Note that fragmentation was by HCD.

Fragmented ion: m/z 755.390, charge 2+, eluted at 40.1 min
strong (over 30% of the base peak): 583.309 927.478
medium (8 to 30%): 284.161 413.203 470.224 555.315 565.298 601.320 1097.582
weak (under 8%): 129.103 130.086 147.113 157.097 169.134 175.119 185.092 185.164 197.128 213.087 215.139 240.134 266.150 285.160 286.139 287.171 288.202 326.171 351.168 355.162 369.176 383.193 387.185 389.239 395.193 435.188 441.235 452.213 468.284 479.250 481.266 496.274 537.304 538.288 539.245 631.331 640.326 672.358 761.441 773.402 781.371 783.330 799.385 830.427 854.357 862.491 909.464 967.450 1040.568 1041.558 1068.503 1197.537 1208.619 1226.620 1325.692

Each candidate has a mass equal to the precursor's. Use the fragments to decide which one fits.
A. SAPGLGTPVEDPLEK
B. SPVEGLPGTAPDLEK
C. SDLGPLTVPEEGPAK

B

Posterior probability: 99%
Fragment assignments: 129.10: y1-H2O | 130.09: y1-NH3 | 147.11: y1 | 157.10: a2 | 169.13: internal PV-CO | 185.09: b2 | 197.13: internal PV | 213.09: internal PD | 266.15: b3-H2O | 284.16: b3 | 286.14: internal VEG | 326.17: internal PVE | 383.19: internal PVEG | 389.24: y3 | 395.19: b4-H2O | 413.20: b4 | 452.21: b5-H2O | 470.22: b5 | 496.27: internal PVEGL | 539.25: internal PGTAPD | 555.32: a6 | 565.30: b6-H2O | 583.31: b6 | 601.32: y5 | 672.36: y6 | 773.40: y7 | 830.43: y8 | 909.46: b10 | 927.48: y9 | 1040.57: y10 | 1097.58: y11 | 1208.62: y12-H2O | 1226.62: y12 | 1325.69: y13